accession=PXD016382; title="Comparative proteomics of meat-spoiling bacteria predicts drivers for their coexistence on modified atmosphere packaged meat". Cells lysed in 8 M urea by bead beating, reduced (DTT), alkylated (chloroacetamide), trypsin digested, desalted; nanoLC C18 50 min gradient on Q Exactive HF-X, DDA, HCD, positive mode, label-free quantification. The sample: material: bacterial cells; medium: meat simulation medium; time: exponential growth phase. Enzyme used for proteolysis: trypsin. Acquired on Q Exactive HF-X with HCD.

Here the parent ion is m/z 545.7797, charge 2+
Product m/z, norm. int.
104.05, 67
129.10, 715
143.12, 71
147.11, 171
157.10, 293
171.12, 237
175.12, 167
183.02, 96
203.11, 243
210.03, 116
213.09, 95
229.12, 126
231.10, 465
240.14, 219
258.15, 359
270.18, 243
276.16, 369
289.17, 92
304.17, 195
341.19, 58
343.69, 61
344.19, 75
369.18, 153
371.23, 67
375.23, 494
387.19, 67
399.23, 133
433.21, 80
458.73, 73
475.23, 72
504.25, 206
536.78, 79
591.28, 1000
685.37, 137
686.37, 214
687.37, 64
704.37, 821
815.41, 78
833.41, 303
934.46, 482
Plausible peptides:
* GVTELSAEER | near certain
Formula: C44H75N13O19; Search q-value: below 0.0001
Annotation:
| m/z | ion |
|---|---|
| 129.10 | a2 |
| 157.10 | b2 |
| 175.12 | y1 |
| 203.11 | TE-CO internal |
| 213.09 | TE-H2O internal |
| 231.10 | TE internal |
| 240.14 | b3-H2O |
| 258.15 | b3 |
| 304.17 | y2 |
| 344.19 | TEL internal |
| 369.18 | b4-H2O |
| 387.19 | b4 |
| 433.21 | y3 |
| 458.73 | y8-H2O^2 |
| 504.25 | y4 |
| 536.78 | precursor-H2O^2 |
| 591.28 | y5 |
| 704.37 | y6 |
| 833.41 | y7 |
| 934.46 | y8 |